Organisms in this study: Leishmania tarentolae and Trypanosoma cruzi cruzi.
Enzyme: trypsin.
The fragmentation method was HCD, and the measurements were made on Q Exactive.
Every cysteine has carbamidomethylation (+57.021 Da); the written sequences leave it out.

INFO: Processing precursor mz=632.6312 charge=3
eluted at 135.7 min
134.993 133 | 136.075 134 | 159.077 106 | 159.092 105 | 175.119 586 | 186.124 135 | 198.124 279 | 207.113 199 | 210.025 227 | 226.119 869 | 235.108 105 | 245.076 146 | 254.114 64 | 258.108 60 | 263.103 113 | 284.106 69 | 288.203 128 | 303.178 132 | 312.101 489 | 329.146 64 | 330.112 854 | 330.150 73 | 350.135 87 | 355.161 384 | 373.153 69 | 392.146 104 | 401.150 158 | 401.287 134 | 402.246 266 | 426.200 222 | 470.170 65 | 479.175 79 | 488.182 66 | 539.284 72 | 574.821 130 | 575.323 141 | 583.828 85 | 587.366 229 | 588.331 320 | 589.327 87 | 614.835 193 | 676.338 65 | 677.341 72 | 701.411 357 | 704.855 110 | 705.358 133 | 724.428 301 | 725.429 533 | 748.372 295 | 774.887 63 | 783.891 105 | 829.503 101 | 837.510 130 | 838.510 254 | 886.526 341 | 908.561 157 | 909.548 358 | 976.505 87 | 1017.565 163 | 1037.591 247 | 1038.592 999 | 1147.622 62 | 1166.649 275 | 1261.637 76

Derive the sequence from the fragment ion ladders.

Given a precursor m/z of 632.6312 and a charge of 3+, the neutral mass equals 1894.872 Da.

Reading from the C-terminal end, the y series starts at water plus a proton (19.018):
y1 175.119: +156.101 = R
y2 303.178: +128.059 = Q
y3 402.246: +99.068 = V
y4 588.331: +186.085 = W
y5 701.411: +113.080 = L/I
y6 829.503: +128.092 = K
y7 886.526: +57.023 = G
y8 1017.565: +131.039 = M
y10 1261.637: +244.072 = maybe D + E, or M(+15.99) + P; order not shown
Delta mass, final y ion to intact peptide (MH+): 634.24 = a stretch of undetermined residues

b ions read from the N-terminal end; the starting point is a proton (1.007):
b 330.112: +329.105 = a stretch of undetermined residues
b 401.150: +71.038 = A
b 488.182: +87.032 = S

From b 488.182, y 1261.637 and the neutral mass: 147.07 = F

So far the sequence reads [329.105]ASF[244.072]MGKLWVQR, with masses in place of the unread parts. Read L as L or I.

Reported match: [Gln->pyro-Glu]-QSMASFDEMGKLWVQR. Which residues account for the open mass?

329.105 Da is [Gln->pyro-Glu]-QSM, whose residues add up to 329.105.
244.072 Da is DE, whose residues add up to 244.070.
Its calculated mass is 1894.871 Da, and the precursor gives 1894.872.

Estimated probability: 0.99
Fragment matches: imm. W = 159.092, y1+ = 175.119, y2+ = 303.178, b3-H2O+ = 312.101, b3+ = 330.112, int SFD = 350.135, a4+ = 373.153, int FDE = 392.146, b4+ = 401.150, y3+ = 402.246, b5-H2O+ = 470.170, int SFDE = 479.175, b5+ = 488.182, y4+ = 588.331, y5+ = 701.411, y11++ = 704.855, y11++ isotope = 705.358, y12++ = 748.372, y13-H2O++ = 774.887, y13++ = 783.891, y6+ = 829.503, y7+ = 886.526, y8+ = 1017.565, y10+ = 1261.637